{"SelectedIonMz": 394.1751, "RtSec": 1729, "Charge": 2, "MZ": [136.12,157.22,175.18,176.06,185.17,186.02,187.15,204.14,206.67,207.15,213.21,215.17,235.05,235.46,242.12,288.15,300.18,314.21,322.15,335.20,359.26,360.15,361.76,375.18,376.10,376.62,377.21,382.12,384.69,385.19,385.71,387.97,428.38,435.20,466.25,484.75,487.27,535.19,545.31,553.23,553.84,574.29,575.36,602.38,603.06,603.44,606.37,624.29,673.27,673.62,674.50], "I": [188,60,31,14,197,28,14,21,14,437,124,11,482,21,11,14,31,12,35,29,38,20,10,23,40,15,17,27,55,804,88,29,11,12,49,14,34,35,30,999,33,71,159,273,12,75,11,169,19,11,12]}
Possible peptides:
* YASMMGK | high, 99%
Theoretical neutral mass: 786.3404 Da | Precursor mass error: -6.1 ppm | Explained intensity: 62% | Cleavages seen: 5 of 6 | Protein match: Calmodulin (AB1Y20_022751, A0AB34JJV4) | Protein positions: 758-764 | Neutral mass: 786.336 Da
Fragment annotation:
ion	m/z
y2	204.14
a2	207.15
b2	235.05
b3	322.15
y3	335.20
parent-H2O^2	385.19
y4	466.25
y5-H2O	535.19
y5	553.23
y6	624.29

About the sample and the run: The sample was obtained from Prymnesium parvum. Recorded for this sample: strain: 12B1; material: lyophilized cell pellet; extract: tryptic peptides (urea/SDS lysate). The digest was prepared with trypsin. Acquired on Orbitrap Fusion with CID. Low-resolution MS/MS; allow 0.5 m/z on fragment masses.